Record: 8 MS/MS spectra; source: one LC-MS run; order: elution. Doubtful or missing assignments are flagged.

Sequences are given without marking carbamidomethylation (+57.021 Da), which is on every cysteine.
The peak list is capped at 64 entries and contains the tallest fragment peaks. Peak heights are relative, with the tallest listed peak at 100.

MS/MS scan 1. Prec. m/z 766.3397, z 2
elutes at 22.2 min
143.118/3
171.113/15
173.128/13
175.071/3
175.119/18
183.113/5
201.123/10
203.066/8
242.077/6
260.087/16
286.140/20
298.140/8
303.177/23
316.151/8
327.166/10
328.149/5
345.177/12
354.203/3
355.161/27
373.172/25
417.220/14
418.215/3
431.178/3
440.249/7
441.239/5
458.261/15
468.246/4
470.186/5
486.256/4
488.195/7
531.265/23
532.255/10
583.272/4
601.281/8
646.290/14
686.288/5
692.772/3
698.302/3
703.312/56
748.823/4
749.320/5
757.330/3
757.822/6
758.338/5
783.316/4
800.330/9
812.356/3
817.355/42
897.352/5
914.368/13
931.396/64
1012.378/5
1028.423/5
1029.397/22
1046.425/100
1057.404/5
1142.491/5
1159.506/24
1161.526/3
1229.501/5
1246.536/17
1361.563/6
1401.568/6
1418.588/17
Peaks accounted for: 143.118 = a2, 171.113 = b2, 173.128 = internal SL-CO, 175.071 = internal DS-CO, 175.119 = y1, 183.113 = internal SL-H2O, 201.123 = internal SL, 203.066 = internal DS, 242.077 = internal GDS-H2O, 260.087 = internal GDS, 286.140 = b3, 298.140 = internal DSL-H2O, 303.177 = y2, 316.151 = internal DSL, 345.177 = a4, 355.161 = b4-H2O, 373.172 = b4, 417.220 = y3, 431.178 = internal DSLD, 458.261 = a5, 468.246 = b5-H2O, 486.256 = b5, 531.265 = y4, 583.272 = b6-H2O, 601.281 = b6, 646.290 = y5, 686.288 = y6-NH3, 698.302 = b7-NH3, 703.312 = y6, 757.330 = precursor-H2O^2+, 757.822 = precursor-NH3^2+, 800.330 = y7-NH3, 817.355 = y7, 914.368 = y8-NH3, 931.396 = y8, 1028.423 = y9-H2O, 1029.397 = y9-NH3, 1046.425 = y9, 1142.491 = y10-NH3, 1159.506 = y10, 1229.501 = b12, 1246.536 = y11, 1361.563 = y12, 1401.568 = y13-NH3, 1418.588 = y13
Peptide candidates:
- IGDSLDNNGN[Deamidated]NNQR - 45%
- IGDSLDNNGNN[Deamidated]NQR - 40%
- IGDSLDNNGNNN[Deamidated]QR - 10%
These differ only in where the modification sits.

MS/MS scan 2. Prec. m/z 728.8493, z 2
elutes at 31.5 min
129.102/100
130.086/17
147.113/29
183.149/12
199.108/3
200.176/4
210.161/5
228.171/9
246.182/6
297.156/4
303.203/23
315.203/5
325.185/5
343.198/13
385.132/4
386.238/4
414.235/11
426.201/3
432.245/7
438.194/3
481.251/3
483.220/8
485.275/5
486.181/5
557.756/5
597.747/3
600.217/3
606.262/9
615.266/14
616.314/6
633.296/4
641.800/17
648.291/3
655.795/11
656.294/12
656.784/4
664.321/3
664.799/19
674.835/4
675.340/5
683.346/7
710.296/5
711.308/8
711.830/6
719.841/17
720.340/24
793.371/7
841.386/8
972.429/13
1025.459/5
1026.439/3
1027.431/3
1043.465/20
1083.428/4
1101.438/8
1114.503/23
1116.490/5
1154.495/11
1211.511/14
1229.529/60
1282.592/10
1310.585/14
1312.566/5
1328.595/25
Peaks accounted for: 129.102 = y1-H2O, 130.086 = y1-NH3, 147.113 = y1, 200.176 = a2, 210.161 = b2-H2O, 228.171 = b2, 246.182 = y2, 303.203 = y3, 315.203 = a3, 325.185 = b3-H2O, 343.198 = b3, 386.238 = a4, 414.235 = b4, 485.275 = b5, 557.756 = y10^2+, 597.747 = b11-NH3^2+, 606.262 = b11^2+, 615.266 = y11^2+, 616.314 = b6, 655.795 = b12^2+, 656.294 = y12-NH3^2+, 664.799 = y12^2+, 719.841 = precursor-H2O^2+, 720.340 = precursor-NH3^2+, 841.386 = y7, 972.429 = y8, 1025.459 = y9-H2O, 1026.439 = y9-NH3, 1043.465 = y9, 1114.503 = y10, 1154.495 = b10, 1211.511 = b11, 1229.529 = y11, 1282.592 = a12, 1310.585 = b12, 1328.595 = y12
Peptide candidates:
- KVDAAMCNIEGVK and a sodium ion in place of a proton (+21.982 Da), position not fixed by the fragments - 90%

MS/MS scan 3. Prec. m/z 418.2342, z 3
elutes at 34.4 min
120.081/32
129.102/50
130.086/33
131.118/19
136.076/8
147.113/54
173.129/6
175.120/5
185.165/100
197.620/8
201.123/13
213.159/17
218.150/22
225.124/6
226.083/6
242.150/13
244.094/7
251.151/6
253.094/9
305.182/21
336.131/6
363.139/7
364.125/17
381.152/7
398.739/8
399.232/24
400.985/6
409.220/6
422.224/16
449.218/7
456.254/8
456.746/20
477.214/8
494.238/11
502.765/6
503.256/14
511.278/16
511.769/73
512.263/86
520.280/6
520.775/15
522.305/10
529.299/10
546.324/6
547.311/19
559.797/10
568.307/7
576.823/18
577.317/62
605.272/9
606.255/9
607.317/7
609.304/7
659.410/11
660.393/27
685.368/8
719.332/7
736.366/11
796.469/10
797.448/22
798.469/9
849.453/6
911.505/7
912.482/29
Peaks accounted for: 129.102 = y1-H2O, 130.086 = y1-NH3, 147.113 = y1, 185.165 = a2, 201.123 = y2-NH3, 213.159 = b2, 218.150 = y2, 242.150 = internal LQ, 244.094 = internal QD, 251.151 = internal HL, 253.094 = internal DH, 305.182 = y3, 381.152 = internal QDH, 399.232 = y7^2+, 409.220 = b7-H2O^2+, 456.254 = b4, 456.746 = y8^2+, 494.238 = internal LQDH, 511.769 = y9-H2O^2+, 512.263 = y9-NH3^2+, 520.775 = y9^2+, 529.299 = y5-H2O, 547.311 = y5, 568.307 = y10-H2O^2+, 577.317 = y10^2+, 660.393 = y6, 797.448 = y7, 912.482 = y8
Peptide candidates:
- VLQDHLQ[Deamidated]LSAK - 95%
PTMs: deamidation on Q7 | Calculated monoisotopic mass: 1251.6823 Da | Backbone bonds with an ion: 9 of 10 | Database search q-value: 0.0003

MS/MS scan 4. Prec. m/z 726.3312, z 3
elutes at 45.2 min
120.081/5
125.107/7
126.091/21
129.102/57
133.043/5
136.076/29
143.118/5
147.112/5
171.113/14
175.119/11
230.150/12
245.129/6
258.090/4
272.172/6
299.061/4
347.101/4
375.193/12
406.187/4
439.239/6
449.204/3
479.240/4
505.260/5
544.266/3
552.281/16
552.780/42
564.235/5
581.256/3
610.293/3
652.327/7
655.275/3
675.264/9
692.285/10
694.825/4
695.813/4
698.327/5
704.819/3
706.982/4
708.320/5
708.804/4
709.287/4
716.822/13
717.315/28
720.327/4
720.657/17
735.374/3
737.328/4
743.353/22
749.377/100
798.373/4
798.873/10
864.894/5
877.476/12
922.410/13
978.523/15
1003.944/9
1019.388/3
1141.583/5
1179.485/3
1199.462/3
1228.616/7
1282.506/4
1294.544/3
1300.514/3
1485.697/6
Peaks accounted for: 120.081 = immonium F, 133.043 = immonium C(cam), 136.076 = immonium Y, 143.118 = a1, 171.113 = b1, 175.119 = y1, 230.150 = internal TK, 245.129 = internal PF, 258.090 = internal PC, 375.193 = y6^2+, 406.187 = y3, 439.239 = y7^2+, 449.204 = b3, 505.260 = y4, 564.235 = b4, 652.327 = y5, 675.264 = b5-NH3, 692.285 = b5, 694.825 = y11^2+, 720.327 = precursor-H2O^3+, 720.657 = precursor-NH3^3+, 737.328 = internal PCSYTK, 743.353 = y12^2+, 749.377 = y6, 798.373 = y13-H2O^2+, 798.873 = y13-NH3^2+, 864.894 = y14^2+, 877.476 = y7, 922.410 = y15^2+, 978.523 = y8, 1003.944 = y16^2+, 1019.388 = b8-NH3, 1141.583 = y9, 1199.462 = b9, 1228.616 = y10, 1282.506 = b10-H2O, 1300.514 = b10, 1485.697 = y12
Peptide candidates:
- [Acetyl]-KYDDQPCSYTKPFVCAR - 90%
PTMs: acetylation on the N-terminus | Calculated monoisotopic mass: 2175.9718 Da | Backbone bonds with an ion: 15 of 16 | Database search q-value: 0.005

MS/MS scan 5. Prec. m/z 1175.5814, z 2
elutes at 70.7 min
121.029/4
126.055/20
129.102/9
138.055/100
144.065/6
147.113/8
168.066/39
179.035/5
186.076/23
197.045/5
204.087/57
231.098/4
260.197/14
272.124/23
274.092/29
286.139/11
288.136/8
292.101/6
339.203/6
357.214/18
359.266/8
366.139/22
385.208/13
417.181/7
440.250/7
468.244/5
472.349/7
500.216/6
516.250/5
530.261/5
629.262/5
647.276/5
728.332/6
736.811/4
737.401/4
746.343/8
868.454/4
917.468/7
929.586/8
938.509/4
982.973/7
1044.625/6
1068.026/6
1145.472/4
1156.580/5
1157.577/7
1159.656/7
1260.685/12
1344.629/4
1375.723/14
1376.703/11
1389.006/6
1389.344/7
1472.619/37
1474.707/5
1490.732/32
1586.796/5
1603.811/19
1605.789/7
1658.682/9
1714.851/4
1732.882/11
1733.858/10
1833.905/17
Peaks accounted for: 129.102 = y1-H2O, 147.113 = y1, 260.197 = y2, 272.124 = b3, 286.139 = internal DGL, 357.214 = a4, 359.266 = y3, 385.208 = b4, 417.181 = internal DGLM, 472.349 = y4, 516.250 = b5, 728.332 = b7-H2O, 746.343 = b7, 917.468 = y16^2+, 929.586 = y8, 982.973 = y17^2+, 1044.625 = y9, 1068.026 = y19^2+, 1260.685 = y11, 1375.723 = y12, 1490.732 = y13, 1586.796 = y14-NH3, 1603.811 = y14, 1714.851 = y15-H2O, 1732.882 = y15, 1833.905 = y16
Peptide candidates:
- VDGLMTEIDDTDDNNTKLVLK as its M+1 isotope - 99%
PTMs: none | Calculated monoisotopic mass: 2348.1417 Da | Backbone bonds with an ion: 15 of 20 | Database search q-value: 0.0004

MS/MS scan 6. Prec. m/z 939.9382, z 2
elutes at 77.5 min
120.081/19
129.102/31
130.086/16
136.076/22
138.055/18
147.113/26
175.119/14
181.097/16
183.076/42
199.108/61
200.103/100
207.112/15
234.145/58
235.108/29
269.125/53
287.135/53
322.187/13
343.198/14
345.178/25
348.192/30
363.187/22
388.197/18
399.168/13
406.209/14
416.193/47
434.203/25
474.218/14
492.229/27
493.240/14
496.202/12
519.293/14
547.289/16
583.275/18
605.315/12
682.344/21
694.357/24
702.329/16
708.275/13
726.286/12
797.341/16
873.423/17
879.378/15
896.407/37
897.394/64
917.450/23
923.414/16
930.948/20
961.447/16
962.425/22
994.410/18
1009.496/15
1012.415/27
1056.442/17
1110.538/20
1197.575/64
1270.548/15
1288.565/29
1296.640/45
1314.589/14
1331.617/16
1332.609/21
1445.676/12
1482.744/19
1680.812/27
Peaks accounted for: 120.081 = immonium F, 129.102 = y1-H2O, 130.086 = y1-NH3, 136.076 = immonium Y, 147.113 = y1, 181.097 = internal PT-H2O, 183.076 = b2-NH3, 199.108 = internal PT, 200.103 = b2, 207.112 = internal SF-CO, 234.145 = y2, 235.108 = internal SF, 269.125 = b3-H2O, 287.135 = b3, 345.178 = y3-H2O, 348.192 = internal SFI, 363.187 = y3, 406.209 = a4, 416.193 = b4-H2O, 434.203 = b4, 474.218 = y4-H2O, 492.229 = y4, 519.293 = a5, 547.289 = b5, 605.315 = y5, 702.329 = y6-NH3, 917.450 = y8, 962.425 = b8, 1056.442 = y9, 1314.589 = y11-H2O, 1445.676 = y12
Peptide candidates:
- AQSFIYIDPTNIEESK and an aluminium ion in place of three protons (+23.958 Da), position not fixed by the fragments - 90%

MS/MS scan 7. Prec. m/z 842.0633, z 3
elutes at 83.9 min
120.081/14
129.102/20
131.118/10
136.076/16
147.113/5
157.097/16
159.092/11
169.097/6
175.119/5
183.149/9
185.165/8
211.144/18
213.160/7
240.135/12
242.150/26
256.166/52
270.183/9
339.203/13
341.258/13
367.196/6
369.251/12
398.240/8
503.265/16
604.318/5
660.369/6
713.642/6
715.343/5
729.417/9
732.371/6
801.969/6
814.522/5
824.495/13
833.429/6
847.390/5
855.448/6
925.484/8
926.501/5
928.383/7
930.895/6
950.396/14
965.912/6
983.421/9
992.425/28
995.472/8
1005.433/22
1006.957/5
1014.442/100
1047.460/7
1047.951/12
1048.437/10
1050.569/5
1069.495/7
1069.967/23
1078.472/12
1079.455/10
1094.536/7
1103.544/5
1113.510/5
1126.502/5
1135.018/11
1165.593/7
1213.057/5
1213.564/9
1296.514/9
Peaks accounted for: 129.102 = a2, 136.076 = immonium Y, 147.113 = y1, 157.097 = b2, 169.097 = internal PA, 185.165 = internal VL-CO, 213.160 = internal VL, 240.135 = internal PAA, 242.150 = internal LQ, 256.166 = b3, 270.183 = internal GVL, 339.203 = internal LQP, 341.258 = a4, 369.251 = b4, 398.240 = internal GVLQ, 503.265 = y4, 604.318 = y5, 715.343 = y6-NH3, 732.371 = y6, 847.390 = y7, 965.912 = y16^2+, 1005.433 = y17-H2O^2+, 1014.442 = y17^2+, 1069.967 = y18-NH3^2+, 1078.472 = y18^2+, 1126.502 = y19-NH3^2+, 1135.018 = y19^2+, 1213.057 = y21^2+, 1213.564 = y21^2+ isotope
Peptide candidates:
- VGVLQPAAVSVYEYYDQTPCVK with a calcium ion in place of two protons (+37.947 Da) (unlocalised) - 90%

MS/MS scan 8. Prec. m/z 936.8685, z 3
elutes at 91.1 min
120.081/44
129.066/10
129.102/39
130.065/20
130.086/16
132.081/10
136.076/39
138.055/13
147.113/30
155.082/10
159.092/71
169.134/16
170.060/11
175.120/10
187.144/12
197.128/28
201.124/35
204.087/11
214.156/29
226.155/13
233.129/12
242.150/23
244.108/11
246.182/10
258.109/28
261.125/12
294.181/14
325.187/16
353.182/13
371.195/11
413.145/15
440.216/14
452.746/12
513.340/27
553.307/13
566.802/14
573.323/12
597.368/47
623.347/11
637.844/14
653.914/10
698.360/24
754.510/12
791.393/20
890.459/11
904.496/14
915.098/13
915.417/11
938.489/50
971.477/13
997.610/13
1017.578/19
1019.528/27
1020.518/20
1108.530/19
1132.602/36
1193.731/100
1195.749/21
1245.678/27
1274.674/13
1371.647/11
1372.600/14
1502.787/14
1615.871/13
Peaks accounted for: 129.102 = y1-H2O, 130.086 = y1-NH3, 147.113 = y1, 201.124 = a2, 246.182 = y2, 325.187 = internal PIN, 353.182 = internal IQE-H2O, 371.195 = internal IQE, 440.216 = internal PVQN[Deamidated], 513.340 = y5, 553.307 = b5, 566.802 = b10^2+, 597.368 = y11^2+, 623.347 = b11^2+, 653.914 = y12^2+, 754.510 = y7, 890.459 = b8, 997.610 = y9, 1019.528 = b9, 1132.602 = b10, 1193.731 = y11, 1245.678 = b11, 1502.787 = b13, 1615.871 = b14
Peptide candidates:
- DIPINHSLELIQELPVQN[Deamidated]LKPAVVK - 65%
- DIPINHSLELIQELPVQ[Deamidated]NLKPAVVK - 30%
These differ only in where the modification sits.

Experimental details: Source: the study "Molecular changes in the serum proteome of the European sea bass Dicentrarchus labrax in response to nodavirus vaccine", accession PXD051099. Sample: Dicentrarchus labrax. Conditions of this sample: material: blood serum. Peptides were generated by digestion with trypsin. Instrument used: Orbitrap Exploris 480.